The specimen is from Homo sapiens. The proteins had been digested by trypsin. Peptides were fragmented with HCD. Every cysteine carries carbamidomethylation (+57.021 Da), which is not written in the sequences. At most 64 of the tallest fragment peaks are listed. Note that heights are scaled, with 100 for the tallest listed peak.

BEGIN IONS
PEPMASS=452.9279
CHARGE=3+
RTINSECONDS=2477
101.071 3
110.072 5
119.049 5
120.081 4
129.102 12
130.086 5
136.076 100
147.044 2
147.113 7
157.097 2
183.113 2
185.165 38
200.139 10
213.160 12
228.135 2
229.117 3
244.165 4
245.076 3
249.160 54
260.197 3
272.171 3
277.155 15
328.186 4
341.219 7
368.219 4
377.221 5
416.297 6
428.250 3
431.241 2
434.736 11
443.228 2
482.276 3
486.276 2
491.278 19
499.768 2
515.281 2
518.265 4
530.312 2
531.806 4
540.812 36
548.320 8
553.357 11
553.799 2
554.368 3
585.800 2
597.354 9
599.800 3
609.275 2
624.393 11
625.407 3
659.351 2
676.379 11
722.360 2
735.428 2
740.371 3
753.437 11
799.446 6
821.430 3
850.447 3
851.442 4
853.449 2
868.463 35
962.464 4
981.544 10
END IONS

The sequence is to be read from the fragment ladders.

For the precursor at m/z 452.9279 in charge state 3+, the neutral mass is 1355.762 Da.

In the y series, reading runs from the C-terminus and begins at water plus a proton (19.018):
y1 147.113: +128.095 = K
y2 260.197: +113.084 = L/I
y3 416.297: +156.100 = R
y4 553.357: +137.060 = H
y5 624.393: +71.036 = A
y6 753.437: +129.044 = E
y7 868.463: +115.026 = D
y8 981.544: +113.081 = L/I
What is left from the last y ion to MH+: 375.23 = an unresolved gap

Putting the steps together: [375.23]LDEAHRLK. This is not a full sequence. L is written for L/I.

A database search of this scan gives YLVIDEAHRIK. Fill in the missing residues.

- YLV: calculated 375.216, observed 375.23
Calculated mass 1355.756 Da; observed 1355.762 Da.

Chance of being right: 99%
Peak annotations:
110.072	imm. H
129.102	y1-H2O
130.086	y1-NH3
136.076	imm. Y
147.113	y1
185.165	int(LV-CO)
200.139	y3-NH3(2+)
213.160	int(LV)
229.117	int(ID)
245.076	int(DE)
249.160	a2
260.197	y2
277.155	b2
328.186	int(VID)
368.219	y6-H2O(2+)
377.221	y6(2+)
416.297	y3
434.736	y7(2+)
482.276	y8-H2O(2+)
491.278	y8(2+)
531.806	y9-H2O(2+)
540.812	y9(2+)
553.357	y4
597.354	y10(2+)
624.393	y5
735.428	y6-H2O
753.437	y6
850.447	y7-H2O
851.442	y7-NH3
868.463	y7
981.544	y8